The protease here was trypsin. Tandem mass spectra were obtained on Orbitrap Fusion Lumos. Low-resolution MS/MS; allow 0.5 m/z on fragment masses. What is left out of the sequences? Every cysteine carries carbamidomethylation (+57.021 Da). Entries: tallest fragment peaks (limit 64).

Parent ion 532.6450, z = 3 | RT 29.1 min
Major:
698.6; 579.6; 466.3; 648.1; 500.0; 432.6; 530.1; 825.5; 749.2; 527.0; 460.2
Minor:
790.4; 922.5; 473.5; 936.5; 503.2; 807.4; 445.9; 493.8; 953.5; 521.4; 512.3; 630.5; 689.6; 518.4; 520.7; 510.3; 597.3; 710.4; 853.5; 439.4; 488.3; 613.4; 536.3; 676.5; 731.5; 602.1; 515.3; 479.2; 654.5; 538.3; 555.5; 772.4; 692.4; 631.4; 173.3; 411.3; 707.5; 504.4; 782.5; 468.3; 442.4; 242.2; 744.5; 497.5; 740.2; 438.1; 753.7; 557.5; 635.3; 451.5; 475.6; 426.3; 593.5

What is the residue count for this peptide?
It has 14 residues.

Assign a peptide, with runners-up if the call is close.
1. VTTHVLTTIGELRR (confidence 0.99)

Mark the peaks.
630.5 (y5), 473.5 (y8++), 530.1 (y9++), 579.6 (y10++), 648.1 (y11++), 432.6 (y11+++), 698.6 (y12++), 466.3 (y12+++), 749.2 (y13++), 500.0 (y13+++), 439.4 (b4), 538.3 (b5), 853.5 (b8), 512.3 (b10++), 613.4 (y5-NH3), 689.6 (y12-H2O++), 510.3 (a5), 527.0 (prec-H2O+++)

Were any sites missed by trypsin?
No cut occurred after R13, so the count is 1.

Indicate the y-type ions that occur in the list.
y5, y8, y9, y10, y11, y12 and y13.